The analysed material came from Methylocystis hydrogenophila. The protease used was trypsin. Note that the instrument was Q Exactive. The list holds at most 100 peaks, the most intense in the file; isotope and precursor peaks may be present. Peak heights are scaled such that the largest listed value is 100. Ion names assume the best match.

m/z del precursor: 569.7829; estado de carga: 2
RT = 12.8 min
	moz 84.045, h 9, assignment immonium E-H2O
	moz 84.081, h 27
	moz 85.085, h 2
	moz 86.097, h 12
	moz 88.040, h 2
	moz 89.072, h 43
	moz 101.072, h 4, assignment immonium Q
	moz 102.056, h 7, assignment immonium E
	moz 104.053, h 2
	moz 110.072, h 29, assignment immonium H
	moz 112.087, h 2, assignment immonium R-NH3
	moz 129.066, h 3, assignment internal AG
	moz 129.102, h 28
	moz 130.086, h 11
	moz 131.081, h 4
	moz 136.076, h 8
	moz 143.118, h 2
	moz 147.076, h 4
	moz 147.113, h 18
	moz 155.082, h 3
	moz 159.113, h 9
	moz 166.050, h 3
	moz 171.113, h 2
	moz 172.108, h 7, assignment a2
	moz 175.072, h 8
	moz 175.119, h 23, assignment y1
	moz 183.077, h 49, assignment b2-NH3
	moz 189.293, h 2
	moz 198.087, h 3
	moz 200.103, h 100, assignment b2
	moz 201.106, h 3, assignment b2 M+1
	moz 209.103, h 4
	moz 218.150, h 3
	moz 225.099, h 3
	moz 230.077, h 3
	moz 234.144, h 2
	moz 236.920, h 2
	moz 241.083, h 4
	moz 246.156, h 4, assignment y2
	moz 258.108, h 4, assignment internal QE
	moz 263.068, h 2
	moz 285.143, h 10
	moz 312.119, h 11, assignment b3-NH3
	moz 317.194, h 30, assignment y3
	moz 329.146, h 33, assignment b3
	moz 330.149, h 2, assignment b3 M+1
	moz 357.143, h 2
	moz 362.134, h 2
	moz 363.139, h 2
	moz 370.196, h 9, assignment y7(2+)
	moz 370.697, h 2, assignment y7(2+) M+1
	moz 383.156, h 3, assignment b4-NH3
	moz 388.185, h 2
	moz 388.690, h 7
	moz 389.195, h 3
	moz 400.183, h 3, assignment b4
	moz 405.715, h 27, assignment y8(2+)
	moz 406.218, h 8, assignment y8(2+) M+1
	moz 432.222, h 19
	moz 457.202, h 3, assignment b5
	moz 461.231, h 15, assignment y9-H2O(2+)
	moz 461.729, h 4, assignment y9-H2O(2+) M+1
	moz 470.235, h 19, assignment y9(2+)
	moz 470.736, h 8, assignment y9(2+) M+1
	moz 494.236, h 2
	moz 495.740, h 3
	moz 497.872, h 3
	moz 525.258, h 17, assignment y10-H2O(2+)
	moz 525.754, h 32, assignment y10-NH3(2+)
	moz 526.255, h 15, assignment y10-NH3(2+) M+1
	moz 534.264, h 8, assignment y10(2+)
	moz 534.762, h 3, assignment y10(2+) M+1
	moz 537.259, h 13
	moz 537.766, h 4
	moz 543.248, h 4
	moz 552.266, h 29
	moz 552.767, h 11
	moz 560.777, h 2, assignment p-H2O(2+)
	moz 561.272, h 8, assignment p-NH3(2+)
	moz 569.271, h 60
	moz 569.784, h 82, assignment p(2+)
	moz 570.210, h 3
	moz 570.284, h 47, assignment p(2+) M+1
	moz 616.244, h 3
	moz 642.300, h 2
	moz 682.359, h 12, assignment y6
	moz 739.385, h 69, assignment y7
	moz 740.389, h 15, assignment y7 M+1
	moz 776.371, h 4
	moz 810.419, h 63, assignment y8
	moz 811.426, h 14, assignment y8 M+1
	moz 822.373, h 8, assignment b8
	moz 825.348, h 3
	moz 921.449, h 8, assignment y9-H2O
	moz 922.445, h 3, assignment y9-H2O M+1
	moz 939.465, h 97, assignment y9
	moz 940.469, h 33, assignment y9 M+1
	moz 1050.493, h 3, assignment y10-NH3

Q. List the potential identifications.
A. AQEAGVHEAAR
Assignment confidence: very high

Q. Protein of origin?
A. Cobalamin biosynthesis protein CbiG (EHO51_03260, A0A3G8M403, Methylocystis rosea), residues 53 to 63.